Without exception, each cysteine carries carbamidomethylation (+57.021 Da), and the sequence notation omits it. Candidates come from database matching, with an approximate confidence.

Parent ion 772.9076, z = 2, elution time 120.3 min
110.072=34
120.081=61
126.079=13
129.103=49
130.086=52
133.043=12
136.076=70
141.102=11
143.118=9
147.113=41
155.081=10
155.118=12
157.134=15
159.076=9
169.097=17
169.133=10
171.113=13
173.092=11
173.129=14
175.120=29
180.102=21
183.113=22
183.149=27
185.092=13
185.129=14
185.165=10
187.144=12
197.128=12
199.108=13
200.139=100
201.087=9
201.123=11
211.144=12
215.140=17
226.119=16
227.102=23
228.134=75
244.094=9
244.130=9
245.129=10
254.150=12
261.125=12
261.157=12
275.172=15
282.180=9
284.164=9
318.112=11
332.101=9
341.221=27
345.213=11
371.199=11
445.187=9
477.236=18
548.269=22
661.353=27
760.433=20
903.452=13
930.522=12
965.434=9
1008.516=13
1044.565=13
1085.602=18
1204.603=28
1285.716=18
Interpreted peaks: 147.113 is y1 +K, 275.172 is y3 +GA, 477.236 is y5 +SD, 548.269 is y6 +A, 661.353 is y7 +L, 930.522 is y10 +GLV, 1044.565 is y11 +N, 1204.603 is y12 +C, 228.134 is b2 +NL, 341.221 is b3 +I, 129.103 is y1-H2O, 130.086 is y1-NH3, 201.123 is y2-NH3, 200.139 is a2, 244.094 is internal-DGA, 332.101 is internal-CNG, 445.187 is internal-ICNG, 133.043 is C(cam) immonium
Call: NLICNGLVLASDGAK [0.99]
Elemental formula: C65H113N19O22S; Theoretical neutral mass: 1543.8028 Da; Intensity explained: 41%; Bond coverage: 9 of 14; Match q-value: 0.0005; Protein: Isoleucine--tRNA ligase, cytoplasmic (iars-1, Q21926); Taxon: Caenorhabditis elegans; Observed mass: 1543.801 Da

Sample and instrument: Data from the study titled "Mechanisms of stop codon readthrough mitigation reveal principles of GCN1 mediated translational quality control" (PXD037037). Species in the dataset: Caenorhabditis elegans and Homo sapiens. The sample was digested using trypsin. Precursors were fragmented using HCD; instrument: Q Exactive HF.